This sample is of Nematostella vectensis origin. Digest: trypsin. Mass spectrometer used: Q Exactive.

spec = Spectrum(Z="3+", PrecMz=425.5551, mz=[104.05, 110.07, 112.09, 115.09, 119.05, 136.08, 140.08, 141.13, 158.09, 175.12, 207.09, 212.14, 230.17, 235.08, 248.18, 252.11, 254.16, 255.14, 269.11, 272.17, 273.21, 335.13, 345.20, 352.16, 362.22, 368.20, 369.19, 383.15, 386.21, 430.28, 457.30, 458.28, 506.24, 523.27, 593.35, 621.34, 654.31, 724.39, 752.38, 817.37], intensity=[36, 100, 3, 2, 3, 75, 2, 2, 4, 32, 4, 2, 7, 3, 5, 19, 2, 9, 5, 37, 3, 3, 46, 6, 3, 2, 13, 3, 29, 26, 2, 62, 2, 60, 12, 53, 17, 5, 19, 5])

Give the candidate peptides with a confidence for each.
1. [TMT6plex]-DIYMHNPR - very strong

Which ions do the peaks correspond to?
imm M 104.05, imm H 110.07, imm R-17 112.09, imm Y 136.08, y1-17 158.09, y1 175.12, tag ion 230.17, HN internal 252.11, y2-18 254.16, y2-17 255.14, MH internal 269.11, y2 272.17, b1 345.20, y3-18 368.20, y3-17 369.19, MHN internal 383.15, y3 386.21, a2 430.28, b2 458.28, y4-17 506.24, y4 523.27, a3 593.35, b3 621.34, y5 654.31, a4 724.39, b4 752.38, y6 817.37